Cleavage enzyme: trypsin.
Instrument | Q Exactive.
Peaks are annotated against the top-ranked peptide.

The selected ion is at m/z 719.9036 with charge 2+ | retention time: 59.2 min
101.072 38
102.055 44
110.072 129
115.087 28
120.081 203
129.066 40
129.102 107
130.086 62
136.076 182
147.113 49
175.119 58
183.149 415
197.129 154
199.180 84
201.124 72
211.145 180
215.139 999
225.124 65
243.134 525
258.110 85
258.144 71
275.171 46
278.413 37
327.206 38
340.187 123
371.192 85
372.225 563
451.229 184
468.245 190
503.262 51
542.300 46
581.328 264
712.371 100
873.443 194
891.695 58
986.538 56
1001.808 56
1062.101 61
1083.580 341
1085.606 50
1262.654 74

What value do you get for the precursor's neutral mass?
1437.793 Da, i.e. (m/z − 1.00728) × 2.

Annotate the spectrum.
y1 +K	147.11
y2 +Q	275.17
y3 +P	372.23
y4 +M	503.26
y7 +EQL	873.44
y8 +I	986.54
y9 +P	1083.58
y9++	542.30
b2 +EI	243.13
y1-H2O	129.10
y1-NH3	130.09
y2-NH3	258.14
b2-H2O	225.12
a1	102.06
a2	215.14
IP-CO internal	183.15
IP internal	211.15
EQ internal	258.11
PIE internal	340.19
IEQ internal	371.19
PIEQ internal	468.25
PIEQL internal	581.33
PIEQLM internal	712.37
immonium Q	101.07

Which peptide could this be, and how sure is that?
1. EIIPIEQLMPQK (99%)

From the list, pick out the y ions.
y1, y2, y3, y4, y7, y8 and y9.